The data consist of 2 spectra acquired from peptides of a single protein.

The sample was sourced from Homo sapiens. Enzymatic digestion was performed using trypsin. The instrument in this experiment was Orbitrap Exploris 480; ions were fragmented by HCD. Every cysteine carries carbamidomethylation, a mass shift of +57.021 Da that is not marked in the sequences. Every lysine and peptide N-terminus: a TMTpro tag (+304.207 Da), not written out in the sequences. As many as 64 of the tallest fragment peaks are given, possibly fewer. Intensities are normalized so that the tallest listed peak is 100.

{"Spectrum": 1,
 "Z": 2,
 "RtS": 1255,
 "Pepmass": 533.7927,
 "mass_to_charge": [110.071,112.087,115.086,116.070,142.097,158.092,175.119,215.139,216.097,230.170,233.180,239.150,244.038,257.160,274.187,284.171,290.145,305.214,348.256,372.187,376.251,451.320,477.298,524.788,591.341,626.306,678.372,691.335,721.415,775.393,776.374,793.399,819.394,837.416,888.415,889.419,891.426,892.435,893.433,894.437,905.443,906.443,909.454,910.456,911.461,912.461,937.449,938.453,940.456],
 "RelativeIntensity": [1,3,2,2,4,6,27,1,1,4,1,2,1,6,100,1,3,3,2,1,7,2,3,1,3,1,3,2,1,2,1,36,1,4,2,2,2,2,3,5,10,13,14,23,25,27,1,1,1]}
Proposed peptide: ATNSDVR
Assignment confidence: almost certain
Assignments: y1 +R = 175.119 | y2 +V = 274.187 | y6 = 691.335 | b1 +A = 376.251 | b2 +T = 477.298 | b3 +N = 591.341 | b4 +S = 678.372 | b5 +D = 793.399 | y1-NH3 = 158.092 | y2-NH3 = 257.160 | y3-NH3 = 372.187 | b5-H2O = 775.393 | b5-NH3 = 776.374 | a1 = 348.256 | prec-H2O(2+) = 524.788 | TN internal = 216.097 | imm. R-NH3 = 112.087 | whole tag = 305.214

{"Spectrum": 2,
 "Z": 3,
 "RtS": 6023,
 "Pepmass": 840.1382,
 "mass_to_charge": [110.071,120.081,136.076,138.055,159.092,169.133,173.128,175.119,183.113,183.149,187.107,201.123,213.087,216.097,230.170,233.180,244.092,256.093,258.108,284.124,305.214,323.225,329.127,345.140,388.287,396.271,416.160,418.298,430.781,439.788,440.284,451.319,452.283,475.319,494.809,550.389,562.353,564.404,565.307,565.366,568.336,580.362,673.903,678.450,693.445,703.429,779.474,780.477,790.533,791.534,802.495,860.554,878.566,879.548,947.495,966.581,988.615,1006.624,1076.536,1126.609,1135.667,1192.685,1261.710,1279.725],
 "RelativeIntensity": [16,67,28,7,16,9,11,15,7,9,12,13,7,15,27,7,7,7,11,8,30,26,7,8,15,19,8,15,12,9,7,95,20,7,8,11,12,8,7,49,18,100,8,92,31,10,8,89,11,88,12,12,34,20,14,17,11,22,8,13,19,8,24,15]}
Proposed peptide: FIILSQEGSLCSVSIEK
Assignment confidence: almost certain
Assignments: y1 +K = 451.319 | y2 +E = 580.362 | y3 +I = 693.445 | y4 +S = 780.477 | y5 +V = 879.548 | y6 +S = 966.581 | y7 +C = 1126.609 | b1 +F = 452.283 | b2 +I = 565.366 | b3 +I = 678.450 | b4 +L = 791.534 | b5 +S = 878.566 | b6 +Q = 1006.624 | b7 +E = 1135.667 | b8 +G = 1192.685 | b9 +S = 1279.725 | y2-H2O = 562.353 | b5-H2O = 860.554 | b6-H2O = 988.615 | b9-H2O = 1261.710 | LS-CO internal = 173.128 | LS-H2O internal = 183.113 | SV internal = 187.107 | LS internal = 201.123 | SQ internal = 216.097 | QE internal = 258.108 | SQE internal = 345.140 | imm. F = 120.081 | whole tag = 305.214

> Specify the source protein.
Myosin light chain kinase, smooth muscle (MYLK, Q15746).